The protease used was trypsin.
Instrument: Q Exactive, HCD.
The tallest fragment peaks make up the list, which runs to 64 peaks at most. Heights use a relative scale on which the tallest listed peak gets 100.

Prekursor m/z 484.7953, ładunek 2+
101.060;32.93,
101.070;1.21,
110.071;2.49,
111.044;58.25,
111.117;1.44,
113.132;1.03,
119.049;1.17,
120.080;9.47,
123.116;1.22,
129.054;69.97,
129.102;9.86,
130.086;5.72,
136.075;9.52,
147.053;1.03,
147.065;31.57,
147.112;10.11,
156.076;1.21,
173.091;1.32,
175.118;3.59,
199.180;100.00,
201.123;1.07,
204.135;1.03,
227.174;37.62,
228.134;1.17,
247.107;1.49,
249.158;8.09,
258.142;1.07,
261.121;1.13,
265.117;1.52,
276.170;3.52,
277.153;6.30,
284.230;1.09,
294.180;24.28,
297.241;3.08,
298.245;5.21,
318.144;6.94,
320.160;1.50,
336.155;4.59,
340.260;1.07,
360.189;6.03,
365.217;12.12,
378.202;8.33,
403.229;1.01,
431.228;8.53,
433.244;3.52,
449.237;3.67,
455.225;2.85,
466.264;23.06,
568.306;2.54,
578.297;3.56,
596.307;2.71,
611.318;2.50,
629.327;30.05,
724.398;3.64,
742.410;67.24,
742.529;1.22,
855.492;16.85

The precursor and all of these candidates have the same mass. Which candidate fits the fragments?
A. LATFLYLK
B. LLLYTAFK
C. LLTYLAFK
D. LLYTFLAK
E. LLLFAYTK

Choose B, LLLYTAFK. Per candidate, the matched b and y ions number 3 for A, 9 for B, 6 for C, 4 for D and 6 for E.

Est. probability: 99%
Ions assigned: immonium F (120.08); y1-H2O (129.10); y1-NH3 (130.09); immonium Y (136.08); y1 (147.11); int. TA (173.09); a2 (199.18); b2 (227.17); int. YT-H2O (247.11); int. YT (265.12); y2-H2O (276.17); y2-NH3 (277.15); y2 (294.18); int. YTA-H2O (318.14); int. TAF (320.16); int. YTA (336.16); b3 (340.26); int. LYT-H2O (360.19); y3 (365.22); int. LYT (378.20); y4-NH3 (449.24); y4 (466.26); y5-H2O (611.32); y5 (629.33); y6-H2O (724.40); y6 (742.41); y7 (855.49)